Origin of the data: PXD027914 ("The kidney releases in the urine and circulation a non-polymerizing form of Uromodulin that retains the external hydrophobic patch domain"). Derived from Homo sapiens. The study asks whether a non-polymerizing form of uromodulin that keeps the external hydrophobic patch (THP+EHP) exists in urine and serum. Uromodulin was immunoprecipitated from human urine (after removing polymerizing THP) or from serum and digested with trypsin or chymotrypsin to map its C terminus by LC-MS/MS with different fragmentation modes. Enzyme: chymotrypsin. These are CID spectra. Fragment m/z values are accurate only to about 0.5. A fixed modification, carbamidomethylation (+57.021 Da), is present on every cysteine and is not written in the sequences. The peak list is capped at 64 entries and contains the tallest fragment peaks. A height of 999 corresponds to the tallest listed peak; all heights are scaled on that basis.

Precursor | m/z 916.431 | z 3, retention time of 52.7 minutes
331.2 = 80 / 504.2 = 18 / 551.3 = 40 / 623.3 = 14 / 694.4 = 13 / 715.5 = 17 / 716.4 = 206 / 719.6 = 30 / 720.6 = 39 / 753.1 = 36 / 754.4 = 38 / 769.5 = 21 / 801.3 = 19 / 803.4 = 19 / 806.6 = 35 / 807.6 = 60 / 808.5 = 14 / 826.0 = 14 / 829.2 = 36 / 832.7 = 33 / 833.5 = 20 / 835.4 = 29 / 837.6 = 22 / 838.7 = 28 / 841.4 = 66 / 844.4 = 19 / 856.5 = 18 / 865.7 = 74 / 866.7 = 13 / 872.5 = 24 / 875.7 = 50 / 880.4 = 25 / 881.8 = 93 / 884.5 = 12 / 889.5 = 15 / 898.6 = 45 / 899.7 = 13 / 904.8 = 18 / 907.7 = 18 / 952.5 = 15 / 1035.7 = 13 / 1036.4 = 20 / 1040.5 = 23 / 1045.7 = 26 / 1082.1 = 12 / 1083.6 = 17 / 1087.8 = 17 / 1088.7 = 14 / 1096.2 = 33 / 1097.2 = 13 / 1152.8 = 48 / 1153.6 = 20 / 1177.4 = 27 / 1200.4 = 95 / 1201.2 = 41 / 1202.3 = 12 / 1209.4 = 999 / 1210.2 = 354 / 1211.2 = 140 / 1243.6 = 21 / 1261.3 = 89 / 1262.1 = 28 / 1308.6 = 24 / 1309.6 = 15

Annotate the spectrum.
- y3, 331.2
- y8, 1036.4
- y11, 1308.6
- y13^2+, 753.1
- y17^2+, 1040.5
- y21^2+, 1261.3
- b10, 1243.6
- b12^2+, 720.6
- b20^2+, 1209.4
- b22^3+, 881.8
- y7-17, 872.5
- b20-18^2+, 1200.4
- y11 isotope, 1309.6

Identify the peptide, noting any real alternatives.
ILTPENRCVCPVSNAM(+15.99)CRELPQS [very high]

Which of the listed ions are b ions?
b10, b12, b20 and b22.

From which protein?
EGF-containing fibulin-like extracellular matrix protein 1 (EFEMP1, Q12805), residues 370 to 392.

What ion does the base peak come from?
The peak at m/z 1209.4 belongs to b20^2+, i.e. the first 20 residues (ILTPENRCVCPVSNAMCREL), charge 2+.

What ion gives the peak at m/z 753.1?
The annotation at m/z 753.1 is y13^2+, which stands for the last 13 residues (PVSNAMCRELPQS), charge 2+.